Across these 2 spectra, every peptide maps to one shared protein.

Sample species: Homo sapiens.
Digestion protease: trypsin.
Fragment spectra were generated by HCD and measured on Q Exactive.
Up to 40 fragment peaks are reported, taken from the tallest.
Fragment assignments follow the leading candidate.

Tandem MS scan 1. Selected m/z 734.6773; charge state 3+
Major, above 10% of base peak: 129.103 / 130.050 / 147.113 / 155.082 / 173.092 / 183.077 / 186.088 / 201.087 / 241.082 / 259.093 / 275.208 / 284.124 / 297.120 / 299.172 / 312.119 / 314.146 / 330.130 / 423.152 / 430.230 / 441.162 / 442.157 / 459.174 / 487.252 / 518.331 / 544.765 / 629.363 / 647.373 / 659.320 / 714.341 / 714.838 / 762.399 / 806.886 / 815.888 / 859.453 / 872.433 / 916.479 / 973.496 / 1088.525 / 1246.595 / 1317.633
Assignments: 147.113 [y1+ +K] | 275.208 [y2+ +K] | 518.331 [y5+ +GSV] | 647.373 [y6+ +Q[+0.9840]] | 762.399 [y7+ +D] | 859.453 [y8+ +P] | 430.230 [y8++] | 916.479 [y9+ +G] | 973.496 [y10+ +G] | 487.252 [y10++] | 1088.525 [y11+ +N[+0.9840]] | 544.765 [y11++] | 1246.595 [y13+ +GT] | 1317.633 [y14+ +A] | 659.320 [y14++] | 815.888 [y17++ +GQQ] | 872.433 [y18++ +L] | 201.087 [b2+ +EA] | 330.130 [b3+ +E] | 459.174 [b4+ +E] | 129.103 [y1-H2O+] | 629.363 [y6-H2O+] | 714.341 [y15-H2O++] | 714.838 [y15-NH3++] | 806.886 [y17-H2O++] | 183.077 [b2-H2O+] | 312.119 [b3-H2O+] | 441.162 [b4-H2O+] | 173.092 [a2+] | 155.082 [internal GP] | 186.088 [internal GQ] | 241.082 [internal EE-H2O] | 259.093 [internal EE] | 299.172 [internal LGQ] | 314.146 [internal GQQ]
Peptide matches: {"EAEELGQQAGTN[+0.9840]GGPDQ[+0.9840]GSVKK": "confident"}

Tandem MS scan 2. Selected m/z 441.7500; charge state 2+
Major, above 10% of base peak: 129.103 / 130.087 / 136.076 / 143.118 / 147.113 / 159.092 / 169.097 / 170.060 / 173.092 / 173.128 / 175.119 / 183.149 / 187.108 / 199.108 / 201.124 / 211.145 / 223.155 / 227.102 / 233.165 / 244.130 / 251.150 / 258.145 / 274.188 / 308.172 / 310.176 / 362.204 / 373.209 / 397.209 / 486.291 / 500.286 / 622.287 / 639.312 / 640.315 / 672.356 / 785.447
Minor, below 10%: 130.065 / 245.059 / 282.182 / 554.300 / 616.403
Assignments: 147.113 [y1+ +K] | 373.209 [y3+ +PE] | 486.291 [y4+ +I] | 308.172 [y5++ +E] | 672.356 [y6+ +G] | 785.447 [y7+ +L] | 211.145 [b2+ +PL] | 397.209 [b4+ +GE] | 129.103 [y1-H2O+] | 130.087 [y1-NH3+] | 258.145 [y2-H2O+] | 183.149 [a2+]
Peptide matches: {"PLGEIPEK": "confident"}

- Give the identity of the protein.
  Gap junction alpha-8 protein (GJA8, P48165).

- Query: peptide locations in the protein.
  EAEELGQQAGTNGGPDQGSVKK (110-131), PLGEIPEK (243-250).

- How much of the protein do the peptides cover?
  They cover 7% of the protein, 30 of its 433 residues.